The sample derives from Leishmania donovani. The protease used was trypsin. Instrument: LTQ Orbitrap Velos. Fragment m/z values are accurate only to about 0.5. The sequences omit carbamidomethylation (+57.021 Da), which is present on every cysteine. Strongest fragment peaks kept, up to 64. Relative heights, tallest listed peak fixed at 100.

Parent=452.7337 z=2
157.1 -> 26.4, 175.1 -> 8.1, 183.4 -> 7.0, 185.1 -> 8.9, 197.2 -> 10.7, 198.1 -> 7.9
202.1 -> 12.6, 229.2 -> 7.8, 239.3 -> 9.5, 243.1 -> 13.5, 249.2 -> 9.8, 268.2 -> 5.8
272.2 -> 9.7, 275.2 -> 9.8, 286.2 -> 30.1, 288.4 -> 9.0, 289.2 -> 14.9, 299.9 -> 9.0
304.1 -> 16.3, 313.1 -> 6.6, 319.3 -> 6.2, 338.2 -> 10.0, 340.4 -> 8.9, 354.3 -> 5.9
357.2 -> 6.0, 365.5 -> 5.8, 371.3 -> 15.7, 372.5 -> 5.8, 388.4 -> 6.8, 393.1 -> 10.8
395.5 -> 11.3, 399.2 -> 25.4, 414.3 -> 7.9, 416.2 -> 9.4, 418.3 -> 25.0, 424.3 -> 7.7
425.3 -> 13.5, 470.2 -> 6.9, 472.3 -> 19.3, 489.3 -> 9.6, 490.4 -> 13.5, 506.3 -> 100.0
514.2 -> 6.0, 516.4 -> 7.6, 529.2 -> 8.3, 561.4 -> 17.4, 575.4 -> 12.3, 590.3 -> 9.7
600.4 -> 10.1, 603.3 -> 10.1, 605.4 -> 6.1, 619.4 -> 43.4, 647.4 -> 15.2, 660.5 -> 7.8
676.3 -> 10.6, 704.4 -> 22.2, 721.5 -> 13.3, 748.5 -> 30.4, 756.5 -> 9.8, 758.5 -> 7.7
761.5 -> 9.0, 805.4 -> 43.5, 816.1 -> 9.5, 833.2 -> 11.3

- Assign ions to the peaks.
    275.2 y2
  506.3 y4
  619.4 y5
  748.5 y6
  805.4 y7
  157.1 b2
  286.2 b3
  399.2 b4
  470.2 b5
  758.5 b7
  489.3 y4-NH3
  268.2 b3-H2O
  371.3 a4

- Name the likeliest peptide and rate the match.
  VGELACQK (99%)

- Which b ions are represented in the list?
  b2, b3, b4, b5 and b7.

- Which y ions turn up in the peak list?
  y2, y4, y5, y6 and y7.

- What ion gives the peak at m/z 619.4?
  At m/z 619.4 the ion is y5, which denotes the last 5 residues (LACQK), charge 1+.